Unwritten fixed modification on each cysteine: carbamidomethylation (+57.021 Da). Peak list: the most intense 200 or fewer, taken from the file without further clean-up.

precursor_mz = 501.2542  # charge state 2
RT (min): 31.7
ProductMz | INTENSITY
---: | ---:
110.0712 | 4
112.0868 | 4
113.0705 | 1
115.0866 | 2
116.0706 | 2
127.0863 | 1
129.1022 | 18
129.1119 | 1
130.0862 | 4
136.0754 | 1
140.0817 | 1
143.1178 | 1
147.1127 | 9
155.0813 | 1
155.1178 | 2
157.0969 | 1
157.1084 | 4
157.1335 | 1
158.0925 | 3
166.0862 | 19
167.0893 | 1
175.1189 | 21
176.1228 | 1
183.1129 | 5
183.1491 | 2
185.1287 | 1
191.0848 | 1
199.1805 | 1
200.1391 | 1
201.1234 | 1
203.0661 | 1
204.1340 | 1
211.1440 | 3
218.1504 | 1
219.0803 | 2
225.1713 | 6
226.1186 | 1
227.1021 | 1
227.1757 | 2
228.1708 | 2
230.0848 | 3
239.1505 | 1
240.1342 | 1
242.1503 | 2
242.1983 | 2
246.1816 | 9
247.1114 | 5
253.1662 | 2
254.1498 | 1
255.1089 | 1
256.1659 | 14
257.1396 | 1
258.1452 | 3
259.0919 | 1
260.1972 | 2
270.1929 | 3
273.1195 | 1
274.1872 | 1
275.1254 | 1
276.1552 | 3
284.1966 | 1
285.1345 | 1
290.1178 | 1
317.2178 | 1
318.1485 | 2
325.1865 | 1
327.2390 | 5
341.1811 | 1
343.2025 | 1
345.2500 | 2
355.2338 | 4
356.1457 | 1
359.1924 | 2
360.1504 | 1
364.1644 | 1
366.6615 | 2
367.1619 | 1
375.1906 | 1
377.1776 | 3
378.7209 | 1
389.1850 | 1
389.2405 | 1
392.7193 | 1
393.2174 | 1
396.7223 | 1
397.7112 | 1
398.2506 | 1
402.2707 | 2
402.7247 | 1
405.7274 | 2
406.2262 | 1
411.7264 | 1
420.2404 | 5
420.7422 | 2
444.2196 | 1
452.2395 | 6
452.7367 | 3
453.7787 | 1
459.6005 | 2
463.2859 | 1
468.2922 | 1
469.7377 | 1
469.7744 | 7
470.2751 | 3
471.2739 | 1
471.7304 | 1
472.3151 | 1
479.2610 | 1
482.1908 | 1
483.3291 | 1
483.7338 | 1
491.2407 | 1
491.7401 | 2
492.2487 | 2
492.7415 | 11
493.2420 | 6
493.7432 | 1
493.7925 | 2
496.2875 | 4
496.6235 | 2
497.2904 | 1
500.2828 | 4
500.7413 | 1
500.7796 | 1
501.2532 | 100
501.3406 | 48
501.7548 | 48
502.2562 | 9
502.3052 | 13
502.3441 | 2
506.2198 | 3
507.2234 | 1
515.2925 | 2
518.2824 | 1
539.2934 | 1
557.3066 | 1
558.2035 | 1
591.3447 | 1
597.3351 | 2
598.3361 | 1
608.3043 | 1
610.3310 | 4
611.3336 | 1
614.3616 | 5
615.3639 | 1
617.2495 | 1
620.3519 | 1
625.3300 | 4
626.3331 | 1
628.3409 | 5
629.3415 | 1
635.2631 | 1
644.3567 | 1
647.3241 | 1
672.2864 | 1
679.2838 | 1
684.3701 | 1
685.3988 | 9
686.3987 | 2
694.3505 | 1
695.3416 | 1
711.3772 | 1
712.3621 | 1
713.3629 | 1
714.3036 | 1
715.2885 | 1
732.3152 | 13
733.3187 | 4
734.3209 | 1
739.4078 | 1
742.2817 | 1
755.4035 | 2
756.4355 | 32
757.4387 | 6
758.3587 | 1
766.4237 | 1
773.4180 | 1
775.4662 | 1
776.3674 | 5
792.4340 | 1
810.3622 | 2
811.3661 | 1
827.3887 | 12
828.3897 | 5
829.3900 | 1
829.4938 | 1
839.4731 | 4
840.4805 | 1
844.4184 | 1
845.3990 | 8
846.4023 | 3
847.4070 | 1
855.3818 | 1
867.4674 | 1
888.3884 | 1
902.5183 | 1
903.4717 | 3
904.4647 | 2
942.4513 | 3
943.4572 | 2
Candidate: RLPEESDR
Probability correct: 0.99
Modified residues: none | Calculated mass: 1000.4938 Da | Precursor error: +0.1 ppm | Intensity explained: 44% | Residues whose order the peaks leave open: none
Marked peaks: 112.0868: immonium R-NH3; 129.1119: a1; 157.1084: y1-H2O; 158.0925: y1-NH3; 175.1189: y1; 176.1228: y1 iso1; 240.1342: b4-NH3 2+; 242.1983: a2; 253.1662: b2-NH3; 270.1929: b2; 273.1195: y2-NH3; 356.1457: int PEE; 360.1504: y3-NH3; 366.6615: y6 2+; 367.1619: y6 2+ iso1; 377.1776: y3; 468.2922: a4; 479.2610: b4-NH3; 492.2487: parent-H2O 2+; 492.7415: parent-NH3 2+; 493.2420: parent-NH3 2+ iso1; 493.7432: parent-NH3 2+ iso2; 496.2875: b4; 497.2904: b4 iso1; 501.2532: parent 2+; 501.7548: parent 2+ iso1; 502.2562: parent 2+ iso2; 506.2198: y4; 507.2234: y4 iso1; 558.2035: int PEESD; 597.3351: a5; 598.3361: a5 iso1; 608.3043: b5-NH3; 617.2495: y5-H2O; 625.3300: b5; 626.3331: b5 iso1; 635.2631: y5; 684.3701: a6; 694.3505: b6-H2O; 695.3416: b6-NH3; 712.3621: b6; 713.3629: b6 iso1; 714.3036: y6-H2O; 715.2885: y6-NH3; 732.3152: y6; 733.3187: y6 iso1; 734.3209: y6 iso2; 810.3622: b7-NH3; 811.3661: b7-NH3 iso1; 827.3887: b7; 828.3897: b7 iso1; 829.3900: b7 iso2; 845.3990: y7; 846.4023: y7 iso1; 847.4070: y7 iso2

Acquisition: Protease for the digest: trypsin. Setup: Orbitrap Exploris 480, HCD.